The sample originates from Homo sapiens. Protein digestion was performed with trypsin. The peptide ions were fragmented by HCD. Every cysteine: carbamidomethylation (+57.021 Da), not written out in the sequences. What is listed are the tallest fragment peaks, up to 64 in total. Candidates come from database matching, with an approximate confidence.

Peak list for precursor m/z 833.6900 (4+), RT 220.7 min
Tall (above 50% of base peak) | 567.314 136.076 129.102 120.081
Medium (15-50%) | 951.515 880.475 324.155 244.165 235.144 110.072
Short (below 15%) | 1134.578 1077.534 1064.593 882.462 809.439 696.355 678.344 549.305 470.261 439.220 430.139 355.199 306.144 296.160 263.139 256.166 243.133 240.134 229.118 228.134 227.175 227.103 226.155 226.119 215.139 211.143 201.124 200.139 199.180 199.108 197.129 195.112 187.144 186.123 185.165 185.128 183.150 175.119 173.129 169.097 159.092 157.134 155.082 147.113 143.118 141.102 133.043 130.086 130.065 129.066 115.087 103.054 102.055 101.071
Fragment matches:
101.07  Q immonium
102.06  E immonium
120.08  F immonium
129.10  y1-H2O
130.09  y1-NH3
133.04  C(cam) immonium
136.08  Y immonium
147.11  y1
157.13  internal-AL-CO
185.13  internal-AL
186.12  internal-KG
187.14  internal-LT-CO
195.11  internal-PP
197.13  internal-LT-H2O
199.11  internal-EP-CO
199.18  internal-IL-CO
201.12  internal-VE-CO
215.14  internal-LT
226.16  y2-H2O
227.10  internal-EP
227.18  internal-IL
229.12  internal-VE
235.14  a2
243.13  internal-LE
244.17  y2
256.17  internal-LAA
263.14  b2
306.14  internal-EPP-H2O
324.16  internal-EPP
355.20  y3-H2O
470.26  y4
549.31  y5-H2O
567.31  y5
678.34  y6-H2O
696.36  y6
809.44  y7
880.48  y8
951.52  y9
1064.59  y10
1077.53  b19 2+
ID: YVECSALTQKGLKNVFDEAILAALEPPEPK at M+1, 0.90
Modified residues: only the fixed ones
Monoisotopic mass: 3329.7217 Da
Share of listed intensity explained: 82%
Cleavages seen: 11 of 29
Neutral mass: 3330.731 Da (M+1 peak)
Order not shown by the fragments: Y1-V2, E3-A19, P27-E28